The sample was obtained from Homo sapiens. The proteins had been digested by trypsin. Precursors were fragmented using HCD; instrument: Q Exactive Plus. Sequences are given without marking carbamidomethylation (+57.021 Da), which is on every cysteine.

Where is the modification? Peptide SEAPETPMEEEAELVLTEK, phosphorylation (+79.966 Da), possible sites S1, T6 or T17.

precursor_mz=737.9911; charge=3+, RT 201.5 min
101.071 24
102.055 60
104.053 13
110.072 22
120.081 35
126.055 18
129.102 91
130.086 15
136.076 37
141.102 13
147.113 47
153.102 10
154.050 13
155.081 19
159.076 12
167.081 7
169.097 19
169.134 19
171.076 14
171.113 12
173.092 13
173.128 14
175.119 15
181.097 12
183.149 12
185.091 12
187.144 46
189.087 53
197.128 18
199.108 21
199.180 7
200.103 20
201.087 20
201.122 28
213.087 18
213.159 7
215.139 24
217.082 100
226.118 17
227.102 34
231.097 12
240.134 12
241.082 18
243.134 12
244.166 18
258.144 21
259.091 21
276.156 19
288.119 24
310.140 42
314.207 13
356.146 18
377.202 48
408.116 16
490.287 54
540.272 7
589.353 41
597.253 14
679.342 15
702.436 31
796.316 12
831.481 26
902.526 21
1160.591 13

The site is T6, and the peptide is written SEAPET[Phospho]PMEEEAELVLTEK. Supporting ion data: b2 at 217.082 and b3 at 288.119. Fit: T6, not S1. Looking at y3 at 377.202, y4 at 490.287 and y5 at 589.353, the match is with T6, not with T17.

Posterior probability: 0.99
Explained peaks:
102.055 → E immonium
104.053 → M immonium
129.102 → y1-H2O
130.086 → y1-NH3
147.113 → y1
189.087 → a2
217.082 → b2
258.144 → y2-H2O
276.156 → y2
288.119 → b3
314.207 → internal-VLT
377.202 → y3
408.116 → internal-PET[Phospho]
490.287 → y4
589.353 → y5
597.253 → b6-H3PO4
702.436 → y6
831.481 → y7
902.526 → y8